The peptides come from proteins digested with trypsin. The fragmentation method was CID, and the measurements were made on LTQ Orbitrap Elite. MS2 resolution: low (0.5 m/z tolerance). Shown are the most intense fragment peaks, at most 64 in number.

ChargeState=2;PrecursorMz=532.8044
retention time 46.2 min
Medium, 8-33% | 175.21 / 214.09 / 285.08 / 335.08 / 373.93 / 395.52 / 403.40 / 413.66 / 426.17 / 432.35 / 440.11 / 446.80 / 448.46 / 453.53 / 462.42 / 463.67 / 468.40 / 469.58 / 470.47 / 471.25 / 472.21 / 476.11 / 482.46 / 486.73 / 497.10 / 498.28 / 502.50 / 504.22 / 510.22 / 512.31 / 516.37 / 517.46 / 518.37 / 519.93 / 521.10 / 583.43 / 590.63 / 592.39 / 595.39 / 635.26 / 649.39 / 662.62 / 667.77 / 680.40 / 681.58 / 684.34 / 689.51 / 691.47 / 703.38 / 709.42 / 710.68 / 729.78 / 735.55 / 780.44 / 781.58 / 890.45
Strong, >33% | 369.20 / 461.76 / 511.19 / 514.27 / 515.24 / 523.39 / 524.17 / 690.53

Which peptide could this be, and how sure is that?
{"(+43.01)-VAAANLLGHR": "85%", "anything else": "15%"}

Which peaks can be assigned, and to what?
175.21: y1 | 369.20: y3 | 595.39: y5 | 709.42: y6 | 780.44: y7 | 461.76: y9(2+) | 214.09: b2 | 285.08: b3 | 890.45: b9 | 523.39: prec-H2O(2+) | 781.58: y7 13C